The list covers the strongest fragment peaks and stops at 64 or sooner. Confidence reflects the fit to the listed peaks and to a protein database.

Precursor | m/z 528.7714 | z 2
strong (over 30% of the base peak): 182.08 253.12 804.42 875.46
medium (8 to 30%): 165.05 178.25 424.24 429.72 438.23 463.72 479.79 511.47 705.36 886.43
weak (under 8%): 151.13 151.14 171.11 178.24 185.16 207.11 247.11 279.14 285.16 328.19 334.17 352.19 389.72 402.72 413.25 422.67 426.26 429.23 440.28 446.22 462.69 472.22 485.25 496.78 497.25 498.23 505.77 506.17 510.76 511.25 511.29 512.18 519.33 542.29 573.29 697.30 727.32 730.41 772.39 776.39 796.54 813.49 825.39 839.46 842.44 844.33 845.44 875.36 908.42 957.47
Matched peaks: b8 875.46; b7 804.42; y2 253.12; y1 182.08; y7 886.43; b8++ 438.23; b6 705.36; b8-NH3++ 429.72; b5 542.29; y6 772.39; b2 171.11; y8 957.47; b7++ 402.72; y3 352.19; b4 413.25; b8-H2O++ 429.23; y3-H2O 334.17; b3 285.16
Call: VANKEYVAY (confident, 99%)
PTMs: none; Chemical formula: C49H73N11O15; Monoisotopic mass: 1055.5288 Da; Precursor error: -0.5 ppm; Intensity explained: 62%; Backbone bonds with an ion: 8 of 8; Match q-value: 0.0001; Protein: Endoplasmic reticulum-Golgi intermediate compartment protein 1 (ERGIC1, Q969X5); Protein positions: 211-219; Stretches of unproven order: none

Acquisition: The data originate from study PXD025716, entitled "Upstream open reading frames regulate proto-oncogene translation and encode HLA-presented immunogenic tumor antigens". The analysed material came from Homo sapiens. Conditions of this sample: material: CD34-enriched hematopoietic progenitor cells from mobilized blood; clinical group: benign (no hematological malignancy); extract: HLA class I peptides (W6/32 immunoaffinity); method: nano-LC-MS/MS, Orbitrap Fusion Lumos, CID, positive. No digest: the peptides were measured without adding a protease. Fragmentation was done with CID.